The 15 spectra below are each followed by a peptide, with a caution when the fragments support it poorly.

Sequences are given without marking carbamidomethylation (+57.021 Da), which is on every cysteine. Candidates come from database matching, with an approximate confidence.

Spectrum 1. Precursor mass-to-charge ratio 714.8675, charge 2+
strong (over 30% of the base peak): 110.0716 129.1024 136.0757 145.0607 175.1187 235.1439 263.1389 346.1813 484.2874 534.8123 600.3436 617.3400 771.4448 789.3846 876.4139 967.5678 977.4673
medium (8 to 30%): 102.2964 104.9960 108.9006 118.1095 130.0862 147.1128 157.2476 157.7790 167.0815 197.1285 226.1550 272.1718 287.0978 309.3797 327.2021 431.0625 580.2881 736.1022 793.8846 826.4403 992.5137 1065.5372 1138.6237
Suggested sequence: no confident match

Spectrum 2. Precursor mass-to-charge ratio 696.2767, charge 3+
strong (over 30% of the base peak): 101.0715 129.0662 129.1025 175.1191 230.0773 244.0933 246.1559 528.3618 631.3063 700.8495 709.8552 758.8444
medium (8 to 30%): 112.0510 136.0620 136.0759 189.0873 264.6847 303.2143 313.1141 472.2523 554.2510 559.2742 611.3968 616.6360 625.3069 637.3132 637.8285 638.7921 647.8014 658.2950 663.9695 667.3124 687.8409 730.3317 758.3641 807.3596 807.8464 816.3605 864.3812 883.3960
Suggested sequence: GADNDGSGS[+79.9663]ESGYTT[+79.9663]PKKR - very weak, 30%; GADNDGS[+79.9663]GSESGYTT[+79.9663]PKKR - very weak, 25%; GADNDGS[+79.9663]GSESGY[+79.9663]TTPKKR - very weak, 10%; GADNDGSGSES[+79.9663]GYTT[+79.9663]PKKR - very weak, 5%
Annotation for the first candidate: 101.0715: a2 | 129.0662: b2 | 136.0759: immonium Y | 175.1191: y1 | 230.0773: int. DN | 244.0933: b3 | 264.6847: y4^2 | 303.2143: y2 | 528.3618: y4 | 559.2742: y9^2 | 611.3968: y5-98 | 730.3317: y13-98^2 | 758.8444: y14-98^2 | 816.3605: y15-98^2

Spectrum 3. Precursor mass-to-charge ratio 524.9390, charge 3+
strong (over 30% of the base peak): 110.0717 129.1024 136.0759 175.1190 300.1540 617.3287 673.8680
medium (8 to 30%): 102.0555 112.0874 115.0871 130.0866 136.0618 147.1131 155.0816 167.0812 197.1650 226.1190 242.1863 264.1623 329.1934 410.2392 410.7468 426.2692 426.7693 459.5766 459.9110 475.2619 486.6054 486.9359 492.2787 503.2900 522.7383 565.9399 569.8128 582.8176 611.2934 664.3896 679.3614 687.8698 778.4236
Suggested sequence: KLS[+79.9663]TQDRPAAIHR - strong, 95%
Modifications: phosphorylation on S3
Share of listed intensity explained: 40%
Taxon: Homo sapiens
Annotation: 110.0717: immonium H | 112.0874: immonium R-17 | 175.1190: y1 | 242.1863: b2 | 410.7468: y7^2 | 492.2787: parent-98^3 | 582.8176: y10^2 | 617.3287: y11-98^2 | 664.3896: y6 | 673.8680: y12-98^2

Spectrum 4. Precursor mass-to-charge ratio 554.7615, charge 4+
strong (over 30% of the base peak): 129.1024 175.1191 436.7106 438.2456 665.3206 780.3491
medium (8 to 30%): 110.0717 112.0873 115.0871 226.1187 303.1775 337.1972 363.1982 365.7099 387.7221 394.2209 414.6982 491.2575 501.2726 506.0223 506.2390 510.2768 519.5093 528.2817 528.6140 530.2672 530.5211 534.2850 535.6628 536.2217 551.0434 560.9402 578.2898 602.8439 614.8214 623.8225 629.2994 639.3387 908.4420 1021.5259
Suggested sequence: T[+79.9663]PRTPRT[+79.9663]PQLKDSSQTSR - weak, 45%; TPRT[+79.9663]PRT[+79.9663]PQLKDSSQTSR - very weak, 35%; T[+79.9663]PRT[+79.9663]PRTPQLKDSSQTSR - very weak, 15%
Taxon: Homo sapiens
Annotation for the first candidate: 112.0873: immonium R-17 | 175.1191: y1 | 226.1187: int. PQ | 337.1972: b3-98 | 363.1982: y3 | 436.7106: b7-98^2 | 438.2456: b4-98 | 491.2575: y4 | 530.2672: parent-98^4 | 530.5211: parent-98^4 iso1 | 536.2217: b4 | 560.9402: y14^3 | 578.2898: y5 | 614.8214: y11-18^2 | 623.8225: y11^2 | 665.3206: y6 | 780.3491: y7 | 908.4420: y8 | 1021.5259: y9

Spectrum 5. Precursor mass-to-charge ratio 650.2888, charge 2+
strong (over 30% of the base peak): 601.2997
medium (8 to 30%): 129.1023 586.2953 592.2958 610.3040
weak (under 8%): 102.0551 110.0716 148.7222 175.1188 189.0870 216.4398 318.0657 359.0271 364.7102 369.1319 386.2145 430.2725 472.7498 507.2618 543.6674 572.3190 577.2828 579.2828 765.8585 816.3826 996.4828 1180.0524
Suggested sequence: TSS[+79.9663]SERVSPGGR - strong, 90%
Modifications: phosphorylation on S3
Share of listed intensity explained: 59%
Taxon: Homo sapiens
Annotation: 102.0551: immonium E | 175.1188: y1 | 189.0870: b2 | 364.7102: y7^2 | 386.2145: y4 | 472.7498: y9^2 | 507.2618: y10-98^2 | 572.3190: y6 | 601.2997: parent-98^2 | 816.3826: b8-98

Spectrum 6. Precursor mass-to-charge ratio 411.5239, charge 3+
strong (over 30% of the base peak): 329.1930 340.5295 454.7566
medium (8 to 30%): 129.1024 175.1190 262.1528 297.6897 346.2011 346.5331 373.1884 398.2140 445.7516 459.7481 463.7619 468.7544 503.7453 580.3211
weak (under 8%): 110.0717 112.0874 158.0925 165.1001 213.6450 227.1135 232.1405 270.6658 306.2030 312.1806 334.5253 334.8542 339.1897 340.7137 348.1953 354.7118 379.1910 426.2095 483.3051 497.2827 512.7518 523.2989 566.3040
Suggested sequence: KSRVS[+79.9663]VS[+79.9663]PGR - weak, 60%; KS[+79.9663]RVSVS[+79.9663]PGR - weak, 40%
Taxon: Homo sapiens
Annotation for the first candidate: 112.0874: immonium R-17 | 158.0925: y1-17 | 165.1001: y3^2 | 175.1190: y1 | 232.1405: y2 | 270.6658: b5-98^2 | 329.1930: y3 | 398.2140: y4-98 | 497.2827: y5-98 | 503.7453: y9-98^2

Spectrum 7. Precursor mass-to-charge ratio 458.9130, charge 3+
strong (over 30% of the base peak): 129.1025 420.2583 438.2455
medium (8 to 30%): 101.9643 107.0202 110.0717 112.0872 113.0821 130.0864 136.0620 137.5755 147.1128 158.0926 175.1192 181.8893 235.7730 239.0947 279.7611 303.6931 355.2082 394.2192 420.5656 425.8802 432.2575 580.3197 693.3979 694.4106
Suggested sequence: unknown

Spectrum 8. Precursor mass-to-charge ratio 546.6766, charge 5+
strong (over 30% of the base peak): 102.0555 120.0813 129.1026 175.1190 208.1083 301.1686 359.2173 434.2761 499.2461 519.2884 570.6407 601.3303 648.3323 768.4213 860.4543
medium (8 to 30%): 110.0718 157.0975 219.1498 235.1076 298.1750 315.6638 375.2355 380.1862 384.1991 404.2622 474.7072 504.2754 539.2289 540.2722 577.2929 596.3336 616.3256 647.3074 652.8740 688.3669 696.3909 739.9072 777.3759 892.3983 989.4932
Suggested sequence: RRVNS[+79.9663]GDTEVGSSLLRHPSPELSR - strong, 95%
Modifications: phosphorylation on S5
Share of listed intensity explained: 54%
Taxon: Homo sapiens
Annotation: 102.0555: immonium E | 110.0718: immonium H | 129.1026: int. VG-28 | 157.0975: int. VG | 175.1190: y1 | 298.1750: b5-98^2 | 301.1686: y5^2 | 375.2355: y3 | 384.1991: b7-98^2 | 474.7072: b8-18^2 | 499.2461: b9-98^2 | 504.2754: y4 | 539.2289: b9-18^2 | 577.2929: b11-98^2 | 596.3336: y10^2 | 601.3303: y5 | 652.8740: y11^2 | 688.3669: y6 | 696.3909: y12^2 | 739.9072: y13^2 | 768.4213: y14^2

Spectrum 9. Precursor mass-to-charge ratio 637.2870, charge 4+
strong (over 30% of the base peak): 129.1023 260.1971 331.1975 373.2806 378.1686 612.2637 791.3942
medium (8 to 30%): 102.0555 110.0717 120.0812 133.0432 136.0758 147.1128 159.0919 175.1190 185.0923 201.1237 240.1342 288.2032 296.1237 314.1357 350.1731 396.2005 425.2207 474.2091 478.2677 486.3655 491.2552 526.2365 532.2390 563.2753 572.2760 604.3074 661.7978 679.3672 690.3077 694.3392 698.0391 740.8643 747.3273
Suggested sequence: none found

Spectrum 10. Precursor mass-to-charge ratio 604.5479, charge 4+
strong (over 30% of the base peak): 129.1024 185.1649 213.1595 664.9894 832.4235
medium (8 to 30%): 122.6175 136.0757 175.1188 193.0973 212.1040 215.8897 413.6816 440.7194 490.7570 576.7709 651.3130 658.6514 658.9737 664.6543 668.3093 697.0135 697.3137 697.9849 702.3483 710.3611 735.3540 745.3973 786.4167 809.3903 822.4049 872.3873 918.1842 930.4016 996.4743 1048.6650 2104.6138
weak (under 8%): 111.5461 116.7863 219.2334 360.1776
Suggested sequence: no confident match

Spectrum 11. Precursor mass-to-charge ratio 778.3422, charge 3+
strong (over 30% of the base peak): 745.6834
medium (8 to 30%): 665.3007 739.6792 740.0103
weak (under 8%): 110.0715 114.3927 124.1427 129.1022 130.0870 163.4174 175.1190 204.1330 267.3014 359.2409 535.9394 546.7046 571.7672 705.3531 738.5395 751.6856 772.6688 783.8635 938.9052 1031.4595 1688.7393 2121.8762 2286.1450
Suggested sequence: no confident match

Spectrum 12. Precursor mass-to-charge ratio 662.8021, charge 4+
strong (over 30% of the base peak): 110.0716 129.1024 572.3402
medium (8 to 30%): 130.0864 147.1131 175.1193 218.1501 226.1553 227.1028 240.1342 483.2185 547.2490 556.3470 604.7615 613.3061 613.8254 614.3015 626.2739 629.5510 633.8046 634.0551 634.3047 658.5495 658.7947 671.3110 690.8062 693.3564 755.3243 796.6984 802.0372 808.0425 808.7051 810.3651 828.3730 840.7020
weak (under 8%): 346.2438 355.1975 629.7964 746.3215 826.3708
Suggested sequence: KPEEEGSAHQDTAEKNASS[+79.9663]PEKAK - moderate, 80%; KPEEEGSAHQDTAEKNAS[+79.9663]SPEKAK - very weak, 20%
Taxon: Homo sapiens
Annotation for the first candidate: 110.0716: immonium H | 129.1024: y1-18 | 130.0864: y1-17 | 147.1131: y1 | 218.1501: y2 | 226.1553: b2 | 227.1028: int. PE | 346.2438: y3 | 355.1975: b3 | 483.2185: b9^2 | 547.2490: b10^2 | 572.3402: y5 | 604.7615: b11^2 | 658.5495: parent-17^4 | 658.7947: parent-17^4 iso1 | 690.8062: b13^2 | 746.3215: b14-18^2 | 755.3243: b14^2 | 810.3651: b8-18 | 826.3708: y7 | 828.3730: b8 | 840.7020: y23^3

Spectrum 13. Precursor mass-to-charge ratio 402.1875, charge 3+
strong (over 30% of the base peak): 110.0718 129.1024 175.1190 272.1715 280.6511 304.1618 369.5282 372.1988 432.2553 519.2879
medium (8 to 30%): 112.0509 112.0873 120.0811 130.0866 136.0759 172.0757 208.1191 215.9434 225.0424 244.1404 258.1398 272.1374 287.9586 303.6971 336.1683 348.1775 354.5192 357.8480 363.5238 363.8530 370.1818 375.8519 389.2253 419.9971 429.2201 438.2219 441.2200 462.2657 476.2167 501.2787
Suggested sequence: RSQS[+79.9663]FSKER - strong, 90%; RSQSFS[+79.9663]KER - very weak, 5%
Modifications: phosphorylation on S4
Share of listed intensity explained: 45%
Taxon: Homo sapiens
Annotation for the first candidate: 112.0873: immonium R-17 | 120.0811: immonium F | 175.1190: y1 | 208.1191: y3-17^2 | 244.1404: b2 | 258.1398: int. KE | 304.1618: y2 | 369.5282: parent-98^3 | 372.1988: b3 | 432.2553: y3 | 441.2200: b4-98 | 501.2787: y4-18 | 519.2879: y4

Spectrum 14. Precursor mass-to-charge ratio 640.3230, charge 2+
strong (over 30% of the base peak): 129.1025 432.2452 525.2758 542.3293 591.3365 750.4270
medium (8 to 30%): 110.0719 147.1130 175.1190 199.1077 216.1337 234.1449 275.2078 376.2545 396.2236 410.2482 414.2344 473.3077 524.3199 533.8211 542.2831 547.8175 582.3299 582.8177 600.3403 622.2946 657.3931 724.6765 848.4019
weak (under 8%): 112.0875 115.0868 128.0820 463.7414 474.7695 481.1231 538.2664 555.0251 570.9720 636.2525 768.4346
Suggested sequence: DLRAS[+79.9663]PKPTSK - very strong, 99%
Modifications: phosphorylation on S5
Share of listed intensity explained: 62%
Taxon: Homo sapiens
Annotation: 112.0875: immonium R-17 | 129.1025: y1-18 | 147.1130: y1 | 199.1077: int. PT | 216.1337: y2-18 | 234.1449: y2 | 414.2344: y4-18 | 432.2452: y4 | 474.7695: b9-98^2 | 525.2758: b5-98 | 533.8211: y10-98^2 | 542.3293: y5-18 | 591.3365: parent-98^2 | 657.3931: y6 | 750.4270: b7-98 | 848.4019: b7

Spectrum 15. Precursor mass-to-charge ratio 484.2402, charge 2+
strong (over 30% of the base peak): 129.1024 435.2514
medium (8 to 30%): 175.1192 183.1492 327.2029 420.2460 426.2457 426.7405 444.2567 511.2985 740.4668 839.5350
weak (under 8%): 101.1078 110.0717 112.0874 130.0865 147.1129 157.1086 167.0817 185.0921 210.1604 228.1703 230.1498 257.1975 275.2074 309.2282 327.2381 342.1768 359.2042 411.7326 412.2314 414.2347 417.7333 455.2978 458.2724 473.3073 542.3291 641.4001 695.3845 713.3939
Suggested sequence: RVSS[+79.9663]VPSR - moderate, 80%; RVS[+79.9663]SVPSR - very weak, 20%
Taxon: Homo sapiens
Annotation for the first candidate: 112.0874: immonium R-17 | 157.1086: y1-18 | 175.1192: y1 | 342.1768: y3-17 | 359.2042: y3 | 412.2314: b4-98 | 435.2514: parent-98^2 | 458.2724: y4 | 511.2985: b5-98 | 695.3845: b7-98 | 713.3939: y7-98

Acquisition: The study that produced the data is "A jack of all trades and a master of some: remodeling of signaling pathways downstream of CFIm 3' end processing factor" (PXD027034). This one is from Homo sapiens. The instrument used was Q Exactive HF.